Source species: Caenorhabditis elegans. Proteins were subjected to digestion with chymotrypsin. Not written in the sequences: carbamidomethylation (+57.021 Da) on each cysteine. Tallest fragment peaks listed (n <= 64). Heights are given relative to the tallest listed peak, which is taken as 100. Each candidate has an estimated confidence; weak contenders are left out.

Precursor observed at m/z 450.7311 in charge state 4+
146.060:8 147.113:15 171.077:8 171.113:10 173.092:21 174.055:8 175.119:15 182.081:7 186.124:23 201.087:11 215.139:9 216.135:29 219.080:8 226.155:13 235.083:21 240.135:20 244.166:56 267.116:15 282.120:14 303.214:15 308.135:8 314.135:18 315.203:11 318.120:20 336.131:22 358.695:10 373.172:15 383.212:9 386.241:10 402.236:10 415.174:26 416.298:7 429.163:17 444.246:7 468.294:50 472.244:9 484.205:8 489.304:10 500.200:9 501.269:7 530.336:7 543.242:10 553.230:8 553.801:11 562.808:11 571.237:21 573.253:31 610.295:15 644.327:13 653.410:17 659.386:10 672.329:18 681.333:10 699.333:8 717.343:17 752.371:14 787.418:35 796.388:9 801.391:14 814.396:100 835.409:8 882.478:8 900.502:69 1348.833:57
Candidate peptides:
* AEKEDVVSKPTDDAAPK, probability 0.99
Calculated mass: 1798.8949 Da
Precursor mass error: +0.2 ppm
Matched intensity: 37%
Cleavages seen: 9 of 16
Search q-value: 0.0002
Protein match: Large ribosomal subunit protein uL22 (rpl-17, Q9BL19)
Organism: Caenorhabditis elegans
Residues the ladder does not order: A1-E2, K3-D5, V6-K9, T11-D12
Fragment ions: [(147.113, "y1"), (244.166, "y2"), (315.203, "y3"), (386.241, "y4"), (501.269, "y5"), (717.343, "y7"), (814.396, "y8"), (201.087, "b2"), (573.253, "b5"), (226.155, "y2-H2O"), (699.333, "y7-H2O"), (796.388, "y8-H2O"), (173.092, "a2"), (240.135, "internal-AAP"), (314.135, "internal-PTD"), (373.172, "internal-KED"), (429.163, "internal-PTDD"), (472.244, "internal-KEDV"), (500.200, "internal-PTDDA"), (571.237, "internal-PTDDAA")]